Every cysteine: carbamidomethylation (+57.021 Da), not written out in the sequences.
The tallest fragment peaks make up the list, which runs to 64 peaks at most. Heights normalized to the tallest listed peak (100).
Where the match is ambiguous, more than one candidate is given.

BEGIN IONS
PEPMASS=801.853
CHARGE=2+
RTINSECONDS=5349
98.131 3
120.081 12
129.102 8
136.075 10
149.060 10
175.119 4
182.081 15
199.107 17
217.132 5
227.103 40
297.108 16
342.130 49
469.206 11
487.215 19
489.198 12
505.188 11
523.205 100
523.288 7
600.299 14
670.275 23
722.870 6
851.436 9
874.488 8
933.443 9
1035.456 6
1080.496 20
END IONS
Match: DNKELGFEFPEDY
Match confidence: very high, 99%
Other contenders: nothing close
Calculated monoisotopic mass: 1601.6886 Da
Intensity explained: 85%
Bonds covered: 6 of 12
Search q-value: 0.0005
Source protein: CGL160/ATPI domain-containing protein (KIW84_074385, A0A9D4VS79)
Species: Pisum sativum
Order taken from the database: D1-E4, G6-E8, P10-E11
What each peak is:
- 120.08: imm F
- 136.08: imm Y
- 182.08: y1
- 199.11: internal PE-CO
- 227.10: internal PE
- 297.11: y2
- 342.13: internal PED
- 469.21: b4-H2O
- 487.22: b4
- 489.20: internal FPED
- 505.19: y4-H2O
- 523.21: y4
- 600.30: b5
- 670.28: y5
- 933.44: b8
- 1080.50: b9

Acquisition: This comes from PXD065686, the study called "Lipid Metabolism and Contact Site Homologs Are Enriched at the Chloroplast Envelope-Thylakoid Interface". The sample was sourced from Lathyrus oleraceus. Experimental condition: material: chloroplast membrane fraction; extract: sucrose gradient membrane fraction, in-gel tryptic digest. Proteolysis: trypsin. The measurements were made on Orbitrap Eclipse.